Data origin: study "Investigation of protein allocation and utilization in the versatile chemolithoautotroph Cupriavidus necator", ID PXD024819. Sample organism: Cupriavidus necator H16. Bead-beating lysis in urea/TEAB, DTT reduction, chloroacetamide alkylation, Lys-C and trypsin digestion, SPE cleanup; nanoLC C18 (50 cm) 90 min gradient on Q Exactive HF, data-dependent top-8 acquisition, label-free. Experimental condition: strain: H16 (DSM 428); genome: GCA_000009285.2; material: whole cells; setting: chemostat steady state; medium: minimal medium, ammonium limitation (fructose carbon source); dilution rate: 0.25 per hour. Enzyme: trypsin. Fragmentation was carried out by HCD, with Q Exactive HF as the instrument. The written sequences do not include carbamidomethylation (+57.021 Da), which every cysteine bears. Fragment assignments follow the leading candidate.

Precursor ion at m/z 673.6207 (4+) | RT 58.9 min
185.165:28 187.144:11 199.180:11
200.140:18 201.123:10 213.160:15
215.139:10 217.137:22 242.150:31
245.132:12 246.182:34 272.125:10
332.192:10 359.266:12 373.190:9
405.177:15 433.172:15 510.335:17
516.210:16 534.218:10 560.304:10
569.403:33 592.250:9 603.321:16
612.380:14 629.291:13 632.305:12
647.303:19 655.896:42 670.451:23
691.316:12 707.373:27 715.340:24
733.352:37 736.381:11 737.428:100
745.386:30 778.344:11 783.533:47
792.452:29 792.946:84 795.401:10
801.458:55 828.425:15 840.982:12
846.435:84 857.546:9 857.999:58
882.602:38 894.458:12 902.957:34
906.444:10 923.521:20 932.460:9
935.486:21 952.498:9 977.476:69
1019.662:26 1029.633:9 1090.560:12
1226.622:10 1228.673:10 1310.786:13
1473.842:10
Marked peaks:
- 185.165: int(VI-CO)
- 187.144: int(TL-CO)
- 200.140: b2+
- 213.160: int(VI)
- 215.139: int(TL)
- 217.137: int(LM-CO)
- 242.150: int(LQ)
- 245.132: int(LM)
- 246.182: y2+
- 359.266: y3+
- 373.190: int(MLQ)
- 433.172: int(PDGY)
- 510.335: y9++
- 534.218: int(PDGYT)
- 569.403: y5+
- 612.380: y11++
- 632.305: b6+
- 647.303: int(PDGYTL)
- 655.896: y12++
- 670.451: y6+
- 715.340: b7-H2O+
- 733.352: b7+
- 737.428: y13++
- 783.533: y7+
- 792.452: y14-H2O++
- 792.946: y14-NH3++
- 801.458: y14++
- 828.425: b8-H2O+
- 846.435: b8+
- 857.999: y15++
- 882.602: y8+
- 923.521: y16++
- 977.476: b9+
- 1019.662: y9+
- 1090.560: b10+
- 1310.786: y12+
- 1473.842: y13+
Likeliest peptide: AKPDGYTLMLQYSGFHVITPLLVK, probability 99%
Mass error: +1.2 ppm
Cleavages seen: 16 of 23
Protein's organism: Cupriavidus necator
Observed mass: 2690.454 Da